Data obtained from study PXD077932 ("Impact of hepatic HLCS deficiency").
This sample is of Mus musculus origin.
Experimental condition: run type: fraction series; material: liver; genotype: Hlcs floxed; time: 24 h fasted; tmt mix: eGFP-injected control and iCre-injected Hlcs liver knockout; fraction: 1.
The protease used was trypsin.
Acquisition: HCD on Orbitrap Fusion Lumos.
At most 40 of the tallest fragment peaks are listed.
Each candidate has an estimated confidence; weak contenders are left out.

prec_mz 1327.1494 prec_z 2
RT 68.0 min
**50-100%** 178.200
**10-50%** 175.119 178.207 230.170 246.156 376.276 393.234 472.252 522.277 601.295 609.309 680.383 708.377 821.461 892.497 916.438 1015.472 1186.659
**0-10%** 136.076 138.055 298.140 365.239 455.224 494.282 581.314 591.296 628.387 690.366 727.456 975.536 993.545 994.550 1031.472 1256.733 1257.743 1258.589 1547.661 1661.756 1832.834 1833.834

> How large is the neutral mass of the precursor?
From (m/z − 1.00728) × 2 we get 2652.284 Da.

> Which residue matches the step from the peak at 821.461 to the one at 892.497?
The gap equals 71.036 and corresponds to alanine (A), which has a residue mass of 71.037.

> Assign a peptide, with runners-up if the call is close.
[TMT6plex]-YESVIATLC[Carbamidomethyl]ENLDSLDEPEAR
How sure: 0.99

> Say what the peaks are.
136.08 (Y immonium), 175.12 (y1), 230.17 (tag ion), 246.16 (y2), 298.14 (internal PEA), 365.24 (a1), 393.23 (b1), 455.22 (y4-NH3), 472.25 (y4), 494.28 (a2), 522.28 (b2), 581.31 (a3), 591.30 (b3-H2O), 601.30 (y5), 609.31 (b3), 680.38 (a4), 690.37 (b4-H2O), 708.38 (b4), 821.46 (b5), 892.50 (b6), 916.44 (y8), 975.54 (b7-H2O), 993.55 (b7), 994.55 (b7+i), 1031.47 (y9), 1258.59 (y11), 1547.66 (y13), 1832.83 (y16), 1833.83 (y16+i)

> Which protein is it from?
AP-1 complex subunit beta-1 (Ap1b1, O35643), residues 425 to 445.